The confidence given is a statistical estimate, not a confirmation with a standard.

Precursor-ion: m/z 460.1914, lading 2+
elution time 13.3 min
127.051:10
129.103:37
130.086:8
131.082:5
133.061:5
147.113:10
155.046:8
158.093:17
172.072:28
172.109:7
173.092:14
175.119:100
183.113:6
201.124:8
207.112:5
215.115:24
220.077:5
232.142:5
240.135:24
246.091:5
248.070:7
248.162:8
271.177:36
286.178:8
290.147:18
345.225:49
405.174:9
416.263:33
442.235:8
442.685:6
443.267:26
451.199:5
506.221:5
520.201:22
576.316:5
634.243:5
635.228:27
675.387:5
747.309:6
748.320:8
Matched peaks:
155.046 → b2-NH3
158.093 → y1-NH3
172.072 → b2
175.119 → y1
290.147 → y2
405.174 → y3
520.201 → y4
635.228 → y5
Proposed sequence: GNIDN(+0.98)DDR (very high, 99%)
Share of listed intensity explained: 37%; Residues the ladder does not order: G1-N2

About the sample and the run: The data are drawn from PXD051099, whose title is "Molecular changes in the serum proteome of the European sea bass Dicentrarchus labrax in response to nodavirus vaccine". Sample: Dicentrarchus labrax. Experimental condition: material: blood serum. The protease here was trypsin. The mass spectrometer was Orbitrap Exploris 480.